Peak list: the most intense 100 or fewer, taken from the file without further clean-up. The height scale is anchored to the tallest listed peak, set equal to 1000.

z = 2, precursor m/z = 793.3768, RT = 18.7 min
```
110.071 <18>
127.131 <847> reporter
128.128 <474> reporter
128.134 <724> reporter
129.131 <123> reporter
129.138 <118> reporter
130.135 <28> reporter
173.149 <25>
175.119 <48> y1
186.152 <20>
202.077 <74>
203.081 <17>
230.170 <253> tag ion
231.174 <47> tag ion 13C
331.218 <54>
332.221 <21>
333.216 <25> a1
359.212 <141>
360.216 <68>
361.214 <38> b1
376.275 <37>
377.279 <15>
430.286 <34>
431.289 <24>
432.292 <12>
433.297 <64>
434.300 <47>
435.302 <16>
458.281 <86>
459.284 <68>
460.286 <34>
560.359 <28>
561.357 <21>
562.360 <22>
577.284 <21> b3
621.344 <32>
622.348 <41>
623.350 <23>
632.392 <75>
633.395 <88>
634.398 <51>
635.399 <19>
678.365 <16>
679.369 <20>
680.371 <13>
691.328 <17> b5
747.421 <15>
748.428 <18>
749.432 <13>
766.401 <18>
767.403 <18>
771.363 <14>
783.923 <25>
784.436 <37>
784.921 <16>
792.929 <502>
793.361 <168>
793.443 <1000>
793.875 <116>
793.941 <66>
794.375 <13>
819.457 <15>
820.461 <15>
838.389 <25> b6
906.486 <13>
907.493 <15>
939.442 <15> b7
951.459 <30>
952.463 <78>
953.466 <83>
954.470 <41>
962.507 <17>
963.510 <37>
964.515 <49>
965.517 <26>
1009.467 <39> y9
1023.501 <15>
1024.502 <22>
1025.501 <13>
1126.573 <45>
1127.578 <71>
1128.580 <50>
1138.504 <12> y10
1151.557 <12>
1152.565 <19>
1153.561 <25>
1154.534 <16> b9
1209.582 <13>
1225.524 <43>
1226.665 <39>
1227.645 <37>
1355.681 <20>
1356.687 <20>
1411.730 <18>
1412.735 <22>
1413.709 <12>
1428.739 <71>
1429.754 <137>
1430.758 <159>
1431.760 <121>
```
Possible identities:
* [TMT6plex]-MSEGGFTSQQER	99%
PTMs: a TMT 6/10/11-plex tag on the N-terminus; Formula: C62[13C]4H105N18[15N]O24S; Mass error: -0.9 ppm; Intensity explained: 38%; Cleavages seen: 8 of 11; Neutral mass: 1584.739 Da

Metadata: This one is from Chryseobacterium sp. P567. Recorded for this sample: strain: WX1; material: cells; time: 24 h; medium: doxycycline degradation medium. The peptides come from proteins digested with trypsin. Fragmentation was carried out by HCD, with Orbitrap Exploris 480 as the instrument.